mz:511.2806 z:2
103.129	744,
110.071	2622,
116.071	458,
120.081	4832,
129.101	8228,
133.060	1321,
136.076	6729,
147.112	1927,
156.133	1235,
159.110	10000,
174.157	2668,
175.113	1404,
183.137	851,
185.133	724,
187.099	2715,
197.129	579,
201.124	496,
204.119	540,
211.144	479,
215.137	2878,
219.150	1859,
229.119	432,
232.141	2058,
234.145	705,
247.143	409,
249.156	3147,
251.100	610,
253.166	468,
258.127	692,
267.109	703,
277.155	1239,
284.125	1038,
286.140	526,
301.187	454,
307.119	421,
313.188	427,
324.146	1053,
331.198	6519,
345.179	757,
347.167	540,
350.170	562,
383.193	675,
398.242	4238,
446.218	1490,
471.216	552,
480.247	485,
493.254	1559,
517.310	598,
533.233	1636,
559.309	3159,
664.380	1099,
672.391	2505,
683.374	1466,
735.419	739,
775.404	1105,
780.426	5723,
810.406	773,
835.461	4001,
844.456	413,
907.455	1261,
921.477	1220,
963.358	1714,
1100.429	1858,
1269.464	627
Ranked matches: {"SVYIIDPSK": "99%"}
PTMs: none; Formula: C47H76N10O15; Mass error: -2.5 ppm; Cleavages seen: 7 of 8; Observed mass: 1020.547 Da
Fragment matches: y1-H2O 129.101 | imm(Y) 136.076 | y1 147.112 | a2 159.110 | y2 234.145 | y3-H2O 313.188 | y3 331.198 | b3 350.170 | y4 446.218 | y5 559.309 | y6 672.391 | y7 835.461

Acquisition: The sample was digested using trypsin.